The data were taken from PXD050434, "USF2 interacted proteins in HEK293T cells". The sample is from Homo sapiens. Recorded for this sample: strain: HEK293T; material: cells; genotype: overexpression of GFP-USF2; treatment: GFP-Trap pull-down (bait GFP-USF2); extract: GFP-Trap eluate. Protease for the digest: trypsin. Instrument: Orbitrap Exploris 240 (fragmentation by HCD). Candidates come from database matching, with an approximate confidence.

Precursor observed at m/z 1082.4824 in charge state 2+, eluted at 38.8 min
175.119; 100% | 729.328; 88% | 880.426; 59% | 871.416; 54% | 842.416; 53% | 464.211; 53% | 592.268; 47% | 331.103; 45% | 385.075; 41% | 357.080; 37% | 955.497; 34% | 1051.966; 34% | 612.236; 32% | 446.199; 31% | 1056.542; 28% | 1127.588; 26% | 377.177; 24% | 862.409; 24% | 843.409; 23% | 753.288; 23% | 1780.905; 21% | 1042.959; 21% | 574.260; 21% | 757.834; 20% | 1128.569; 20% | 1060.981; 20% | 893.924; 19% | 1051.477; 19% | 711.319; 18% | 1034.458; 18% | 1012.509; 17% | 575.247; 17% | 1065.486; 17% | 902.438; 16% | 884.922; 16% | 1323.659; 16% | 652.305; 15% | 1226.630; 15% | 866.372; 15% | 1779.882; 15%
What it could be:
1. NMDPLNDNVATLLHQSSDR with an aluminium ion in place of three protons (+23.958 Da) (unlocalised) (0.90)
From protein: Myosin-10 (MYH10, P35580); Protein's organism: Homo sapiens; Neutral mass: 2162.950 Da
Peak labels:
- 175.119: y1
- 357.080: a3
- 377.177: y3
- 385.075: b3
- 446.199: y4-H2O
- 464.211: y4
- 574.260: y5-H2O
- 575.247: y5-NH3
- 592.268: y5
- 711.319: y6-H2O
- 729.328: y6
- 842.416: y7
- 955.497: y8
- 1056.542: y9
- 1127.588: y10
- 1323.659: y12-NH3
- 1779.882: y16